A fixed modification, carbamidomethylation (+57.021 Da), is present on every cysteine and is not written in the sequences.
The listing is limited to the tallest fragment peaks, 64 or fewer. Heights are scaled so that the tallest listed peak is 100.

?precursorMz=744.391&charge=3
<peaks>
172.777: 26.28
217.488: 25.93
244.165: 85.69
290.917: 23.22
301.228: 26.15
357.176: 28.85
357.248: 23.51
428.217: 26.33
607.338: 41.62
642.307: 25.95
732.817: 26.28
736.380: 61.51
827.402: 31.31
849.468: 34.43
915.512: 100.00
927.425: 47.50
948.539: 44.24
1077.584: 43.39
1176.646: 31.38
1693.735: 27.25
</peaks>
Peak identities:
* 244.165 = y2 +PK
* 357.248 = y3 +L
* 607.338 = y5 +SY
* 736.380 = y6 +E
* 849.468 = y7 +L
* 948.539 = y8 +V
* 1077.584 = y9 +E
* 1176.646 = y10 +V
* 357.176 = b3 +QDL
* 428.217 = b4 +A
Peptide: QDLADAELAQVEVLESYLPK
Confidence: fairly high
Formula: C99H159N23O35
Theoretical neutral mass: 2230.1369 Da
Matched intensity: 54%
Source protein: YqeY family protein (PBR_2748, D8DZ35)
Order not fixed by the main ion series: Q1-L3, D5-Q10, S16-Y17, P19-K20

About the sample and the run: Organism(s): Segatella baroniae B14. Recorded for this sample: strain: B14; material: cells; medium: M2-B. Proteolysis: trypsin. How were the spectra acquired? On Q Exactive HF, using HCD.